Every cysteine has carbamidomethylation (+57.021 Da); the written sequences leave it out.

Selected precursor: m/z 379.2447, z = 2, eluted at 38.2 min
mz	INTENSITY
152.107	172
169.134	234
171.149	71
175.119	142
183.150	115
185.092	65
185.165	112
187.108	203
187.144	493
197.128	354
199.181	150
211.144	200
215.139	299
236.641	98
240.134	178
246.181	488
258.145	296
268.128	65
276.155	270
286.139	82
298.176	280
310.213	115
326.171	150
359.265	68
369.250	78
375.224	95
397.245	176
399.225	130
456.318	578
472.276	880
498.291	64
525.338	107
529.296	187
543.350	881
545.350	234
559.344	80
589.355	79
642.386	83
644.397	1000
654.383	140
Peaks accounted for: 644.397 -> y6; 543.350 -> y5; 456.318 -> y4; 187.144 -> a2; 246.181 -> y2; 197.128 -> b2-H2O; 215.139 -> b2; 298.176 -> SPI internal; 211.144 -> PI internal; 397.245 -> SPIV internal; 399.225 -> b4; 310.213 -> PIV internal; 183.150 -> PI-CO internal; 525.338 -> y5-H2O; 286.139 -> TSP internal; 359.265 -> y3; 185.092 -> SP internal; 268.128 -> TSP-H2O internal
Likeliest peptide: LTSPIVK, probability 99%
Modifications: none
Molecular formula: C35H64N8O10
Calculated mass: 756.4745 Da
Matched intensity: 58%
Protein match: Aspartate--tRNA(Asp/Asn) ligase (aspS, O67589)
Residues: 369-375
Species: Aquifex aeolicus
Observed mass: 756.475 Da
Order not fixed by the main ion series: V6-K7

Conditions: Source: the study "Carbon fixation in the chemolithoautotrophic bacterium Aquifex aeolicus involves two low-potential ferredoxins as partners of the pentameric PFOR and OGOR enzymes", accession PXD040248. The sample analysed here came from Aquifex aeolicus. Proteins were digested with trypsin. Setup: Q Exactive, HCD.